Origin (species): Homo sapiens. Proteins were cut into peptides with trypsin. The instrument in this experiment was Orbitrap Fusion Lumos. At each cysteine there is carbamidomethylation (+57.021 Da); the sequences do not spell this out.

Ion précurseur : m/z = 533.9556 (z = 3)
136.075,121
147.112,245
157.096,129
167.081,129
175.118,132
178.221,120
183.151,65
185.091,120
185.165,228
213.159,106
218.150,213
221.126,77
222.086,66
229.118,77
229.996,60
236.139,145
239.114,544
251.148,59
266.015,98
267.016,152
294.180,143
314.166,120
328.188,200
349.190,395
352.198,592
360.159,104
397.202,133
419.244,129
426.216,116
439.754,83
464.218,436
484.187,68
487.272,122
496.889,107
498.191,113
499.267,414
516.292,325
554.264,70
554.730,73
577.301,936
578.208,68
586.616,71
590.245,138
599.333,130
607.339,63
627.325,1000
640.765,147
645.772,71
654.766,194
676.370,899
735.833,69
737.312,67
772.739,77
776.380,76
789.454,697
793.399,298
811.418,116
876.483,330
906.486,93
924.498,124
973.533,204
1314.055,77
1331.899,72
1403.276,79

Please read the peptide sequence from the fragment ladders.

The precursor sits at m/z 533.9556 with charge 3+, so the neutral mass is 1598.845 Da.

y series, C-terminal residue first, counted from water plus a proton (19.018):
y1 147.112: +128.094 = K
y2 218.150: +71.038 = A
y3 349.190: +131.040 = M
y4 464.218: +115.028 = D
y5 577.301: +113.083 = L/I
y6 676.370: +99.069 = V
y7 789.454: +113.084 = L/I
y8 876.483: +87.029 = S
y9 973.533: +97.050 = P
Gap from the last y ion to MH+: 626.32 = residues not identified by this step

With a proton (1.007) as the starting point, the b ladder from the N-terminus reads:
b2 239.114: +238.107 = a gap consistent with H + T
b3 352.198: +113.084 = L/I
b4 499.267: +147.069 = F
b5 627.325: +128.058 = Q
b(n) 924.498: +297.173 = residues not identified by this step

Sequence with mass gaps: {238.107}LFQPSLVLDMAK. Mass does not tell L from I, so L stands for either.

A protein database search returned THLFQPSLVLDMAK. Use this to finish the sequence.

238.107 = TH (calculated 238.107)
Peptide mass: 1598.849 Da (calculated).

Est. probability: 0.99
Fragment matches: 147.112 y1; 157.096 int. PS-28; 167.081 int. PS-18; 185.091 int. PS; 185.165 int. LV-28; 213.159 int. LV; 218.150 y2; 229.118 int. LD; 239.114 b2; 251.148 int. HL; 314.166 b5^2+; 328.188 int. VLD; 349.190 y3; 352.198 b3; 360.159 int. LDM; 397.202 b7-18^2+; 464.218 y4; 487.272 y9^2+; 499.267 b4; 577.301 y5; 599.333 a5; 627.325 b5; 676.370 y6; 789.454 y7; 793.399 b7-18; 876.483 y8; 906.486 b8-18; 924.498 b8; 973.533 y9